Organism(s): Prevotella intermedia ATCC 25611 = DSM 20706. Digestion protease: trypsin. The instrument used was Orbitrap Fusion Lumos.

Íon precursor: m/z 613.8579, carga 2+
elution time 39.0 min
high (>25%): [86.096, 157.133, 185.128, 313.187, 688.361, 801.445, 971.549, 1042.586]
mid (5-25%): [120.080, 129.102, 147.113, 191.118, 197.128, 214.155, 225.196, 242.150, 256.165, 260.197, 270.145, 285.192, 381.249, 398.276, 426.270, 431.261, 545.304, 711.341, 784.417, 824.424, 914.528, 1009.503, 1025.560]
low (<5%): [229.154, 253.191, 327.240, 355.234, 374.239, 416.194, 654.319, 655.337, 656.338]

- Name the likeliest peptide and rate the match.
  AIAGILE[Methyl]NGNLK (fairly high)

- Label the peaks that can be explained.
  - 157.13: a2
- 801.45: y7
- 1042.59: y10
- 185.13: b2
- 688.36: y6
- 313.19: b4
- 86.10: imm L/I
- 971.55: y9
- 545.30: y5
- 242.15: IAG internal
- 431.26: y4
- 256.17: b3
- 398.28: a5
- 914.53: y8
- 426.27: b5
- 285.19: a4
- 147.11: y1
- 1025.56: y10-NH3
- 784.42: y7-NH3
- 129.10: y1-H2O
- 260.20: y2
- 355.23: IAGI internal
- 374.24: y3